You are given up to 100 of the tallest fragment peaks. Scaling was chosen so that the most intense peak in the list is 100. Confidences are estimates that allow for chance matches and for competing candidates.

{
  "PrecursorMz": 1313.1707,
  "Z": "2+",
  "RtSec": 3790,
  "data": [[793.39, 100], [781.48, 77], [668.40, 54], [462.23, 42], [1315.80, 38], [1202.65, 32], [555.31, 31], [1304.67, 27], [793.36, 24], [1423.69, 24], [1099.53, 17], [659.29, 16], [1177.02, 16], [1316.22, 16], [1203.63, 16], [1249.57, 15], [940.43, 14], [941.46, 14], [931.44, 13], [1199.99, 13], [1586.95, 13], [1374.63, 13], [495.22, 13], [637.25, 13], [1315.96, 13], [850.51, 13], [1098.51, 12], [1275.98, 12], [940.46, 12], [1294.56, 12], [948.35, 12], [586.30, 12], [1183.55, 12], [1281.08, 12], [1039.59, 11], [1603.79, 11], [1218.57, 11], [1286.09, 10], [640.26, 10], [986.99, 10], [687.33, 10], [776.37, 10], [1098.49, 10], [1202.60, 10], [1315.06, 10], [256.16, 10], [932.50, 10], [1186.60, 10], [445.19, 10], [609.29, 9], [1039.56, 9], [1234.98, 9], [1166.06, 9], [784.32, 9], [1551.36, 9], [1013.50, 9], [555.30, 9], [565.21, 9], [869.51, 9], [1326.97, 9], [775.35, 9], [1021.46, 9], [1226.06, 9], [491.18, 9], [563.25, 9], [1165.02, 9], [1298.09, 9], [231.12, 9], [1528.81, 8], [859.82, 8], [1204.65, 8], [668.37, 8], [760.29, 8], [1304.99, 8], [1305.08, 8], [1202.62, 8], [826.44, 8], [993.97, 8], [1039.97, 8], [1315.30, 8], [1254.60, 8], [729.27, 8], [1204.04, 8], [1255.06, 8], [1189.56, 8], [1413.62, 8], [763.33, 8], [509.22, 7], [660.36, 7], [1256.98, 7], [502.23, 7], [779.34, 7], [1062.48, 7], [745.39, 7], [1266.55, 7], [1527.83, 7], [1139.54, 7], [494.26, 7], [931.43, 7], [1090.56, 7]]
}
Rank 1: ILADAAILSGNYPEVSAFPSFGTER
Posterior probability: 90%
Modified residues: none
Calculated monoisotopic mass: 2624.3122 Da
From protein: pyruvate synthase (NEF87_002291, A0ABY6HTW7)
Protein positions: 20-44
Organism: Candidatus Lokiarchaeum
Precursor neutral mass: 2624.327 Da
What each peak is:
462.23	y4
609.29	y5
793.39	y7
940.46	y8
1098.51	y10
1423.69	y13
555.31	b6
668.40	b7
781.48	b8
1039.59	b11
1202.65	b12
1527.83	b15
776.37	y7-NH3
850.51	b9-H2O
1304.67	precursor-NH3^2+
256.16	AAI internal
941.46	y8 isotope

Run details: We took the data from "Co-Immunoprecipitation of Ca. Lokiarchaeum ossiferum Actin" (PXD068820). The biological source of the sample is Candidatus Lokiarchaeum ossiferum. The sample: material: formaldehyde-crosslinked cell lysate; treatment: anti-Lokiactin antibody pull-down; extract: immunoprecipitation, on-bead digest. enzyme=trypsin. MS instrument: timsTOF HT.